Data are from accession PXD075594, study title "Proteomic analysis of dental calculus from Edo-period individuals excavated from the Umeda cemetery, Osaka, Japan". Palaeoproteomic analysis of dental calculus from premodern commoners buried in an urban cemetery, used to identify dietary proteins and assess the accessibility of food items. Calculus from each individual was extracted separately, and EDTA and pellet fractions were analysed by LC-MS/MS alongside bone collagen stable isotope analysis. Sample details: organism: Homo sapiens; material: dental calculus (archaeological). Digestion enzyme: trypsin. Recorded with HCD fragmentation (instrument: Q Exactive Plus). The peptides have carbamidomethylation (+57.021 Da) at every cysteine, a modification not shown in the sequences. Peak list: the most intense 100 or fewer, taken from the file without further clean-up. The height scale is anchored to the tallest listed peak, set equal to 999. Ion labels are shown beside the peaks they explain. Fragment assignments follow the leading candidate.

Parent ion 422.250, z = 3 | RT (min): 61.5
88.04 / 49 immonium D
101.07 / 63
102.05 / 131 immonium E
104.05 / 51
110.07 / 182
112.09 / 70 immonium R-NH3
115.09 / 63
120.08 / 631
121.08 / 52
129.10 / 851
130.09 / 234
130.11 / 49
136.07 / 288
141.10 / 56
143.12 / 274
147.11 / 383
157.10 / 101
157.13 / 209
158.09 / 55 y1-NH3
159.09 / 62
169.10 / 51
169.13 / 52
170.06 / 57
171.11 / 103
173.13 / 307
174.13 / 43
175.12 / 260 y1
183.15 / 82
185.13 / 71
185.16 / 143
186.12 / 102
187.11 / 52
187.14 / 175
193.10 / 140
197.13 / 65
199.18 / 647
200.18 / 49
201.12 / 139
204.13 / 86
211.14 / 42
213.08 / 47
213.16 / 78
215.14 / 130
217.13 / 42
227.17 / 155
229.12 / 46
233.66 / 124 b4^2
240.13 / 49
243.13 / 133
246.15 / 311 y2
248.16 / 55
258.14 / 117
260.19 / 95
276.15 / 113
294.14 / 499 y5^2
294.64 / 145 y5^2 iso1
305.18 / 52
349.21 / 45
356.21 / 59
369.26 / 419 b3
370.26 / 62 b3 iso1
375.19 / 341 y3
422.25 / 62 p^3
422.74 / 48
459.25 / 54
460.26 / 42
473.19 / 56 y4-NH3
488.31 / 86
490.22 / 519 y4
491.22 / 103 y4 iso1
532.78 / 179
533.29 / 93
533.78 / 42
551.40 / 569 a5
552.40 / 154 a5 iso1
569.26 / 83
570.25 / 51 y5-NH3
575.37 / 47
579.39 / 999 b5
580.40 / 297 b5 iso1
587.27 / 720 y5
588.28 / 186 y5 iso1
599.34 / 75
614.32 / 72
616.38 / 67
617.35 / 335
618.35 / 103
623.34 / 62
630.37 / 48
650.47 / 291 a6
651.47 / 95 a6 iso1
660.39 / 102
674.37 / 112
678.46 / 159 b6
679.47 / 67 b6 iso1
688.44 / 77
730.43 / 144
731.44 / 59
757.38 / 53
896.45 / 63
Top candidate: RIVPIVPDEAR, 99%
Formula: C56H97N17O16
Calculated monoisotopic mass: 1263.7299 Da
Matched intensity: 42%
Backbone bonds with an ion: 8 of 10
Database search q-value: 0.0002
Stretches of unproven order: R1-V3